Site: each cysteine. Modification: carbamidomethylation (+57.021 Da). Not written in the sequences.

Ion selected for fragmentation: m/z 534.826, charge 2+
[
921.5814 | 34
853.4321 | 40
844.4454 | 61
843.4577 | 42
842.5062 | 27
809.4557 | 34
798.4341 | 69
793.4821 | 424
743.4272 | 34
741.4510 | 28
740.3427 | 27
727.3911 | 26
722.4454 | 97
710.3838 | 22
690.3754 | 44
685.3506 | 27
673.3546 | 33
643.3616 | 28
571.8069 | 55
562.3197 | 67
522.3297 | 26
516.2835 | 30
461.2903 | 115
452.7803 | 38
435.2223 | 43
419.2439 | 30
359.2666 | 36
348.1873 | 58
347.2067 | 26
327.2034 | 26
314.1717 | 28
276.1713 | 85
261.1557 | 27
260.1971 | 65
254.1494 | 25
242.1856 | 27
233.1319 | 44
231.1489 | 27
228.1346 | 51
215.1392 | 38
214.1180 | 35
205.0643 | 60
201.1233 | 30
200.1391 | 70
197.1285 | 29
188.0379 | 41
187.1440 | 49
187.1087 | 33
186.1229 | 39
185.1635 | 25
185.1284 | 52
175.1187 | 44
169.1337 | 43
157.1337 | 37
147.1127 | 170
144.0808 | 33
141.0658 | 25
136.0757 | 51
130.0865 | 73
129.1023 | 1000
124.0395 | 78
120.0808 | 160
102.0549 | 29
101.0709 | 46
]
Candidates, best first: {"FKASIYVLK": "99%"}
PTMs: none; Monoisotopic mass: 1067.6379 Da; Intensity explained: 58%; Bond coverage: 7 of 8; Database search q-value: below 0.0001; Source protein: Elongation factor Tu (tuf, A0A4Q5HIY9); Protein's organism: Bacteroides intestinalis; Precursor neutral mass: 1067.637 Da
Fragment annotation: 120.08 -> imm(F); 129.10 -> y1-H2O; 130.09 -> y1-NH3; 136.08 -> imm(Y); 147.11 -> y1; 242.19 -> y2-H2O; 260.20 -> y2; 276.17 -> b2; 347.21 -> b3; 359.27 -> y3; 435.22 -> internal ASIY; 452.78 -> y8-NH3^2; 461.29 -> y8^2; 522.33 -> y4; 710.38 -> b6; 722.45 -> y6; 793.48 -> y7; 809.46 -> b7; 921.58 -> y8
Further peaks fit a co-eluting peptide: IAKLEQDLQTLSNK/3 at m/z 534.30, with 185.13 -> b2; 261.16 -> y2; 348.19 -> y3; 562.32 -> y5; 690.38 -> y6; 798.43 -> b7

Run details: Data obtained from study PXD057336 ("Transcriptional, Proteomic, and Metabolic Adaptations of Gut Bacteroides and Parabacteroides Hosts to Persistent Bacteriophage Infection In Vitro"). Digestion protease: trypsin. Which instrument and fragmentation? Orbitrap Exploris 480 and HCD.